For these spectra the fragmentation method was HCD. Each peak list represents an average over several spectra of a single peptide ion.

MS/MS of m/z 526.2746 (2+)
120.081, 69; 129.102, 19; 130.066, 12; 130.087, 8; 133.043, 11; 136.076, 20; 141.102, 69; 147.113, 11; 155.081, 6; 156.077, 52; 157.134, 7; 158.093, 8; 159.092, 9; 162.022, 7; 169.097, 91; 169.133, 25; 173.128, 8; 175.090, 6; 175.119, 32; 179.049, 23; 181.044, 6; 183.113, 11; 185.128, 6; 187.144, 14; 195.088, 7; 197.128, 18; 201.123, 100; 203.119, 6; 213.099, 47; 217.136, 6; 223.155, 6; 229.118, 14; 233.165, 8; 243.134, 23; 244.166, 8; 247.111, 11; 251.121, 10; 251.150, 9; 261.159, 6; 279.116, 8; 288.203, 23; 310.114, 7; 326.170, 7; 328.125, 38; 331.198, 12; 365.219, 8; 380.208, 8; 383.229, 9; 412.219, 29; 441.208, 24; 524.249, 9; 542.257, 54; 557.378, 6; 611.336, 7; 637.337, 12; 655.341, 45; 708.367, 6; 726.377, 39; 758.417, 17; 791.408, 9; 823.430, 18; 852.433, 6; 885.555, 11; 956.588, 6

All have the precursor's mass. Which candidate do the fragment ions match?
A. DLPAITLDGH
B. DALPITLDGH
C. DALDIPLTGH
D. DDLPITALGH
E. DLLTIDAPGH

The peptide is DLPAITLDGH (A). In terms of matched b and y ions, the counts are 12 for A, 7 for B, 2 for C, 7 for D and 5 for E.

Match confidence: 99%
Fragment ions:
m/z 141.102: int(PA-28)
m/z 156.077: y1
m/z 157.134: int(AI-28)
m/z 169.097: int(PA)
m/z 185.128: int(AI)
m/z 195.088: y2-18
m/z 201.123: a2
m/z 213.099: y2
m/z 229.118: b2
m/z 310.114: y3-18
m/z 326.170: b3
m/z 328.125: y3
m/z 383.229: int(PAIT)
m/z 412.219: y8^2
m/z 441.208: y4
m/z 524.249: y5-18
m/z 542.257: y5
m/z 611.336: b6
m/z 655.341: y6
m/z 708.367: y7-18
m/z 726.377: y7
m/z 823.430: y8